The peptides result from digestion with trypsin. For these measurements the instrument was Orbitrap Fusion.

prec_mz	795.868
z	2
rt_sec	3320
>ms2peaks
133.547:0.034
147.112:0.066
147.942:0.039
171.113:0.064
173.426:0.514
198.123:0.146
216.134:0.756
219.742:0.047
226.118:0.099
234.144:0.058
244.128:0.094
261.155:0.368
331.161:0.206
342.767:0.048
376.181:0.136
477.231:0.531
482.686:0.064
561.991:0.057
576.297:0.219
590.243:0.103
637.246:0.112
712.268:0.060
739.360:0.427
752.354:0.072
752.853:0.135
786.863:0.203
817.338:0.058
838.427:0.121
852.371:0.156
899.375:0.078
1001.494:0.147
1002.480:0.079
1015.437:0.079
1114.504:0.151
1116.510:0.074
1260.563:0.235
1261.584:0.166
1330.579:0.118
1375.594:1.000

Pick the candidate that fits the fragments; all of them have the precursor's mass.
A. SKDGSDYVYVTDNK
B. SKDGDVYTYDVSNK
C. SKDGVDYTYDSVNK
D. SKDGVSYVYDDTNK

Best fit: A
Per candidate, the matched b and y ions number 19 for A, 8 for B, 8 for C and 10 for D.

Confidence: 0.99
Fragment ions: 147.112 -> y1, 198.123 -> b2-H2O, 216.134 -> b2, 244.128 -> y2-NH3, 261.155 -> y2, 331.161 -> b3, 376.181 -> y3, 477.231 -> y4, 576.297 -> y5, 590.243 -> b6, 739.360 -> y6, 752.354 -> y13++, 786.863 -> prec-H2O++, 838.427 -> y7, 852.371 -> b8, 1001.494 -> y8, 1015.437 -> b9, 1114.504 -> b10, 1116.510 -> y9, 1260.563 -> y11, 1330.579 -> b12, 1375.594 -> y12